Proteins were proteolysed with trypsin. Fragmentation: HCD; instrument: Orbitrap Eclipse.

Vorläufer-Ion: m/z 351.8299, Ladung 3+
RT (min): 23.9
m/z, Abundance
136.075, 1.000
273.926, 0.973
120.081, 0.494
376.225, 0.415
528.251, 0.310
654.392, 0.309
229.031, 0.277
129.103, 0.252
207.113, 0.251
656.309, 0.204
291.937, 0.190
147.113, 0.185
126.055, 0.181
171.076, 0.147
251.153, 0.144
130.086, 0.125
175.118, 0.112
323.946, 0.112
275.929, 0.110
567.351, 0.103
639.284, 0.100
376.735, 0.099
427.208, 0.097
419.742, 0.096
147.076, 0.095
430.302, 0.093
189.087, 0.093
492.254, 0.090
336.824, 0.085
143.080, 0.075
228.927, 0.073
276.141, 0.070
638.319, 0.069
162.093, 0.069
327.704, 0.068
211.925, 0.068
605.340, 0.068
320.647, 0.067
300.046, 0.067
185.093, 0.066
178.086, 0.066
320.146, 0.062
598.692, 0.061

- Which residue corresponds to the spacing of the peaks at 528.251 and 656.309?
  Peak-to-peak difference 128.058; matches glutamine (Q), residue mass 128.059.

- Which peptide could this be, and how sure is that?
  {"YSFQTHDR": 0.95}

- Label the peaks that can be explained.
  120.081 imm F, 136.075 imm Y, 175.118 y1, 320.146 y5-17^2+, 427.208 y3, 528.251 y4, 639.284 y5-17, 656.309 y5

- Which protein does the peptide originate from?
  RAC-alpha serine/threonine-protein kinase (AKT1, P31749), residues 215 to 222.

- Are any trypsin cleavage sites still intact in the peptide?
  No.

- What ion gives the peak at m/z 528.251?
  m/z 528.251 is identified as y4, representing the last 4 residues (THDR), charge 1+.

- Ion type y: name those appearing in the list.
  y1, y3, y4 and y5.